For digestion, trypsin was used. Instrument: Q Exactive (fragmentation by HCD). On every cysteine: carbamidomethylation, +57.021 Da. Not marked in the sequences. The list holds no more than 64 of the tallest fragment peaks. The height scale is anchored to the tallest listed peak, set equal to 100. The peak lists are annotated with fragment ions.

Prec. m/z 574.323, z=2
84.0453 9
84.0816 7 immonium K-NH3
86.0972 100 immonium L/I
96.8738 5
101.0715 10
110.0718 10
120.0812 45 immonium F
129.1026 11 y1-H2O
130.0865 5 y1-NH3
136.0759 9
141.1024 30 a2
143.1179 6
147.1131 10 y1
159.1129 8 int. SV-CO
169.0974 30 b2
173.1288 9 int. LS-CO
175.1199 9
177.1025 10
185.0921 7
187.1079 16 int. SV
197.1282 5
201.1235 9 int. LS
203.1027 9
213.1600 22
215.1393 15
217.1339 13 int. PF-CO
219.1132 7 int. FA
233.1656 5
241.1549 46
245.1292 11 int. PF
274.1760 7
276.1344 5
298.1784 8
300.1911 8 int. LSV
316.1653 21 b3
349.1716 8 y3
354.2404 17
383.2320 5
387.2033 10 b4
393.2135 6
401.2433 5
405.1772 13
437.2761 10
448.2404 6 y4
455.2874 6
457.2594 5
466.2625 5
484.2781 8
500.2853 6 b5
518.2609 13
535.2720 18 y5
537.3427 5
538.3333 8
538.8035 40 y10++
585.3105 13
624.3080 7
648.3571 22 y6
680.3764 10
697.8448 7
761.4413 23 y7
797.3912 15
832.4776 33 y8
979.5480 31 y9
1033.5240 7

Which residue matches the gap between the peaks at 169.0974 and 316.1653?
Measured gap 147.0679 versus residue mass 147.0684: a match to phenylalanine (F).

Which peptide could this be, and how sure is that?
APFALLSVSDK
Confidence in the match: 99%

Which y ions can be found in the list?
y1, y3, y4, y5, y6, y7, y8, y9 and y10.